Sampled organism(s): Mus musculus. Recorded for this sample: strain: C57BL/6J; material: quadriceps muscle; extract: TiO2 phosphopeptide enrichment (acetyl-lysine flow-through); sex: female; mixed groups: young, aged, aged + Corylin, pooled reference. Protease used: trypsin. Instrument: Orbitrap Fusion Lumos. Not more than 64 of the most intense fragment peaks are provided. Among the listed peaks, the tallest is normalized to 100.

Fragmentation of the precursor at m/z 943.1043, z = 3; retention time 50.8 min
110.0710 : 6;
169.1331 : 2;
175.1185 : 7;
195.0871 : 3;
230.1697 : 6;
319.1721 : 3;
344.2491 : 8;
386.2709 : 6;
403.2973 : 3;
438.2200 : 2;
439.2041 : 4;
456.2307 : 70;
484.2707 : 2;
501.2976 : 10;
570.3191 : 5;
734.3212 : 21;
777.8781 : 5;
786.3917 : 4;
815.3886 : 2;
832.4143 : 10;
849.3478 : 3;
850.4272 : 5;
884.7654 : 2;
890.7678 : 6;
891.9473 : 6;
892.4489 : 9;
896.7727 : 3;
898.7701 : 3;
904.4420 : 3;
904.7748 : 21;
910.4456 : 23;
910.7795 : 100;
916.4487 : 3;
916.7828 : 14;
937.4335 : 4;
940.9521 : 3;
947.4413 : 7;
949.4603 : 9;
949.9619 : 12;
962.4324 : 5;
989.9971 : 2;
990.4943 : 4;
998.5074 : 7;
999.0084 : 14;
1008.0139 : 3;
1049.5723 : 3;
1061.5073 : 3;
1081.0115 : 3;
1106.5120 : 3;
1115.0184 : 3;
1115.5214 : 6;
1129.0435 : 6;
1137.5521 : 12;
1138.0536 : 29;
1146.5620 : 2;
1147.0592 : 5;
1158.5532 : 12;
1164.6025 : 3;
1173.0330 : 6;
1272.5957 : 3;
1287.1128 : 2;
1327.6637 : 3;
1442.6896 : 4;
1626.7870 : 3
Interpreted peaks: y4 = 456.2307 | b18-H3PO4 2+ iso1 = 1138.0536 | parent-H3PO4 3+ = 910.4456 | y6 = 734.3212 | b16-H3PO4 2+ iso1 = 999.0084 | b18-H3PO4 2+ = 1137.5521 | y17 2+ iso1 = 949.9619 | y10 = 1158.5532 | b5-H3PO4 = 832.4143 | b2 = 501.2976 | y17 2+ = 949.4603 | y16 2+ iso1 = 892.4489 | b16-H3PO4 2+ = 998.5074 | y1 = 175.1185 | b6-H3PO4 = 947.4413 | imm(H) = 110.0710 | b1 = 386.2709 | y16 2+ = 891.9473 | intact tag = 230.1697 | y20-H3PO4 2+ iso1 = 1115.5214 | y8 = 962.4324 | b3-H3PO4 = 570.3191 | b12-H3PO4 2+ = 786.3917 | y4-NH3 = 439.2041 | parent-NH3 3+ = 937.4335 | y11 = 1272.5957 | y3 = 319.1721 | y7 = 849.3478 | y20-H3PO4 2+ = 1115.0184 | y9 = 1061.5073 | y17-NH3 2+ = 940.9521 | y15 = 1626.7870 | int. HG = 195.0871 | b2-NH3 = 484.2707 | y4-H2O = 438.2200
Candidates, best first:
1. (+229.16)-RDS(+79.97)FDDRGPSLNPVLDYDHGSR (0.99)
Modifications: a TMT 6/10/11-plex tag on the N-terminus and phosphorylation on S3; Formula: C114[13C]4H181N35[15N]O43P; Calculated monoisotopic mass: 2826.2925 Da; Backbone bonds with an ion: 14 of 21